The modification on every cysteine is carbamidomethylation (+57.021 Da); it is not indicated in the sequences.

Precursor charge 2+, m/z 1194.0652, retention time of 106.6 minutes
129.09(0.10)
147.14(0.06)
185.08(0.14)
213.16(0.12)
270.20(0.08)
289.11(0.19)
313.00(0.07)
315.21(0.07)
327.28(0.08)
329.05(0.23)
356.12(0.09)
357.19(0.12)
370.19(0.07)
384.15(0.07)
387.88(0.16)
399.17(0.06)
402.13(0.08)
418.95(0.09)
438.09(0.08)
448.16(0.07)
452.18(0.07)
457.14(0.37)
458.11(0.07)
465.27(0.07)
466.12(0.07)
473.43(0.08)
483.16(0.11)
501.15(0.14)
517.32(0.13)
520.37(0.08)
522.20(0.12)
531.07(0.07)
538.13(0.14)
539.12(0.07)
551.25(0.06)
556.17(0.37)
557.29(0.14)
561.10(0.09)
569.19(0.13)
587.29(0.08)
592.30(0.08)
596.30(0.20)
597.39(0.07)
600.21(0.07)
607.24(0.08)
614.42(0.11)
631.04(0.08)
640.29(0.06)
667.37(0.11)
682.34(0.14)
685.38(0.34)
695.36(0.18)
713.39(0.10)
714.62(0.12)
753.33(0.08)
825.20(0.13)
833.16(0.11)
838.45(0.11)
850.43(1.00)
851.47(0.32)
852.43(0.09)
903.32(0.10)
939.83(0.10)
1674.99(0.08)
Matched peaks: 185.08 a2, 213.16 b2, 270.20 b3, 357.19 b4, 483.16 b6-H2O, 501.15 b6, 522.20 y4, 596.30 b7-H2O, 597.39 b7-H2O M+1, 614.42 b7, 682.34 y5, 685.38 a8, 695.36 b8-H2O, 713.39 b8, 753.33 y6, 850.43 y7, 851.47 y7 M+1
Possible identities: {"VLGSGSLVSM(+15.99)QDEAFPACKVEF": 0.90}
Molecular formula: C104H163N25O35S2
Theoretical neutral mass: 2386.1185 Da
Precursor error: -1.1 ppm
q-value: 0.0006
Measured neutral mass: 2386.116 Da
Stretches of unproven order: V1-L2, G5-S6, S9-F15, K19-F22

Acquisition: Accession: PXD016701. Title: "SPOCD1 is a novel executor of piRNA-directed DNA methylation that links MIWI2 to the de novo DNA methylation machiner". Taxonomy: Mus musculus. Sample conditions: material: foetal testis; time: embryonic day 16.5; genotype: wild type; treatment: benzonase; extract: anti-HA immunoprecipitation. Digested with trypsin. Mass spectrometer Orbitrap Fusion Lumos, fragmentation HCD. Fragment masses are of low resolution, good to about 0.5 m/z.